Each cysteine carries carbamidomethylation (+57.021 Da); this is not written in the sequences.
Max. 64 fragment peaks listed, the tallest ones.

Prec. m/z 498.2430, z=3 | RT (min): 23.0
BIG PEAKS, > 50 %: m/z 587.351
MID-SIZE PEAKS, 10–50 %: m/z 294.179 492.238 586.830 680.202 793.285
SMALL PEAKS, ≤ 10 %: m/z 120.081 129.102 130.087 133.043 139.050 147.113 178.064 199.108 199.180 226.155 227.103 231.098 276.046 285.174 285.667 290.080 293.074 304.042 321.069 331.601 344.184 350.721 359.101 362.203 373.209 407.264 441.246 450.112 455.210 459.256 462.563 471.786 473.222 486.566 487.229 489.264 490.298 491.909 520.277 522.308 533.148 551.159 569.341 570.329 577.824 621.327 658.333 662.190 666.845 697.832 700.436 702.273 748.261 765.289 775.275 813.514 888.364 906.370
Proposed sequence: CCETELIPKSQK
Conf.: 0.99
Formula: C61H105N17O22S2
Theoretical neutral mass: 1491.7062 Da
Error: +0.7 ppm
Order not fixed by the main ion series: S10-Q11
Assigned peaks:
587.351 → y5
294.179 → y5^2
793.285 → b6
680.202 → b5
586.830 → y10^2
492.238 → precursor-H2O^3
775.275 → b6-H2O
362.203 → y3
522.308 → y9^2
129.102 → y1-H2O
662.190 → b5-H2O
700.436 → y6
666.845 → y11^2
147.113 → y1
577.824 → y10-H2O^2
569.341 → y5-H2O
321.069 → b2
133.043 → a1
570.329 → y5-NH3
450.112 → b3
765.289 → a6
551.159 → b4
490.298 → y4
441.246 → int. PKSQ
350.721 → y6^2
226.155 → int. PK
407.264 → y7^2
130.087 → y1-NH3
533.148 → b4-H2O
813.514 → y7
285.174 → y5-H2O^2
471.786 → y8^2
906.370 → b7
344.184 → int. TEL
473.222 → int. ETEL
658.333 → y11-NH3^2
231.098 → int. ET
293.074 → a2
285.667 → y5-NH3^2
290.080 → int. CE
888.364 → b7-H2O

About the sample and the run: Conditions of this sample: run type: standard. Spectra were acquired by HCD fragmentation. The sample consists of synthetic peptides.